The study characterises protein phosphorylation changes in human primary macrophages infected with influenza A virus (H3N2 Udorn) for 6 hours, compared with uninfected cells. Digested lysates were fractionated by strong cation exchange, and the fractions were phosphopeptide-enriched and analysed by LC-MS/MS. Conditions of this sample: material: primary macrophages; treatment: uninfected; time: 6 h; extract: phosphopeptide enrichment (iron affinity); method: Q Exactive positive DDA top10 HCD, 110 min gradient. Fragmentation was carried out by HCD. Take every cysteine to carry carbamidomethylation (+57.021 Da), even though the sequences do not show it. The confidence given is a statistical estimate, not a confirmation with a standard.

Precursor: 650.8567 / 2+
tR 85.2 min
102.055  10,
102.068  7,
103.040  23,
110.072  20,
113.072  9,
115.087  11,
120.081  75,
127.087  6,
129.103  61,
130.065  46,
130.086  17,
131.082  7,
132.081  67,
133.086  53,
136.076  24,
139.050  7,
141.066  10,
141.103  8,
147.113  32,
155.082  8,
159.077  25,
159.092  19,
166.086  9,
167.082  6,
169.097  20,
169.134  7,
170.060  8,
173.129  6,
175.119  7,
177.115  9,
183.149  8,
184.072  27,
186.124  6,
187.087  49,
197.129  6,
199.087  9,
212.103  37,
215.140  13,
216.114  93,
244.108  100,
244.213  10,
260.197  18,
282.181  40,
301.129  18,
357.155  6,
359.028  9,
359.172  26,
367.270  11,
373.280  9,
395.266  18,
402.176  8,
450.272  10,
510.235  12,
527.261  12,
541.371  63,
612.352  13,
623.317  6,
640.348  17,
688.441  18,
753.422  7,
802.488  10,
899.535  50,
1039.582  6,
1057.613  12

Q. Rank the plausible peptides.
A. GWGTPNFPALLK (prob. 0.99)

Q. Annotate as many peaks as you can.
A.
120.081  imm. F
129.103  y1-H2O
130.086  y1-NH3
131.082  int. GT-CO
141.066  int. GT-H2O
141.103  int. PA-CO
147.113  y1
159.077  int. GT
159.092  imm. W
169.097  int. PA
212.103  int. PN
216.114  a2
244.108  b2
260.197  y2
282.181  int. PAL
301.129  b3
359.172  int. PNF
373.280  y3
395.266  int. PALL
402.176  b4
450.272  y8 2+
527.261  int. PNFPA
541.371  y5
640.348  int. PNFPAL
688.441  y6
802.488  y7
899.535  y8
1057.613  y10

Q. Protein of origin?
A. Tripeptidyl-peptidase 1 (TPP1, O14773), residues 547 to 558.

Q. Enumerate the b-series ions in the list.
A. b2, b3 and b4.

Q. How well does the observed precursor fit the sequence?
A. Calculated m/z 650.8561 implies an error of +1.0 ppm.